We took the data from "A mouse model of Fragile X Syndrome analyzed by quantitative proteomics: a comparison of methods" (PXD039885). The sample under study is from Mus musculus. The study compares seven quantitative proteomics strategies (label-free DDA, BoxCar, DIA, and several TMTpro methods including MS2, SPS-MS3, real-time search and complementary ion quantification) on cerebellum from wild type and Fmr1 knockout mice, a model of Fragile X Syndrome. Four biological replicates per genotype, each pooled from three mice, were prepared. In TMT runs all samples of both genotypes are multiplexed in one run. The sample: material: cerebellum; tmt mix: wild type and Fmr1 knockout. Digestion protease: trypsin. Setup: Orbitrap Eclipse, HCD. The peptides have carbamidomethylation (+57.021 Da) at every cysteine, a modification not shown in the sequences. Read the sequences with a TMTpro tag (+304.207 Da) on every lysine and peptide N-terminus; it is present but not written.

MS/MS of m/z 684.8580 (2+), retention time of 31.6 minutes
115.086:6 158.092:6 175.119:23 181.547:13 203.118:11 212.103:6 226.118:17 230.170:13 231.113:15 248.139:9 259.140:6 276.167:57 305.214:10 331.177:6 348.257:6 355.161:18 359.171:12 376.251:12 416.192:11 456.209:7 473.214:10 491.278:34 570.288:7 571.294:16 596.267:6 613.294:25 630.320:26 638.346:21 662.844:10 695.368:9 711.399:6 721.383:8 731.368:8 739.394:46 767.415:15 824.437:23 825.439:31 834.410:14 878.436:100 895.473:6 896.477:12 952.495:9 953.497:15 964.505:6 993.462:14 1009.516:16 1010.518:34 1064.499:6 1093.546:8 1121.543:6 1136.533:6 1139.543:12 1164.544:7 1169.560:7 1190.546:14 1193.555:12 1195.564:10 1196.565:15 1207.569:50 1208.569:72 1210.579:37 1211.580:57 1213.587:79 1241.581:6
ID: AN(+0.98)FTPQETR (confidence 99%)
PTMs: deamidation on N2
Elemental formula: C53[13C]7H94N14[15N]2O20
Precursor error: +0.6 ppm
Share of listed intensity explained: 38%
From protein: Breast carcinoma-amplified sequence 1 homolog (Bcas1, Q80YN3)
Position in protein: 372-380
Precursor neutral mass: 1367.701 Da
Order taken from the database: P5-Q6
Assigned peaks: 158.092 = y1-NH3, 175.119 = y1, 259.140 = y2-NH3, 276.167 = y2, 305.214 = whole tag, 348.257 = a1, 355.161 = int(PQE), 376.251 = b1, 456.209 = int(TPQE), 491.278 = b2, 613.294 = y5-NH3, 630.320 = y5, 638.346 = b3, 711.399 = a4, 721.383 = b4-H2O, 731.368 = y6, 739.394 = b4, 878.436 = y7, 964.505 = b6, 993.462 = y8, 1093.546 = b7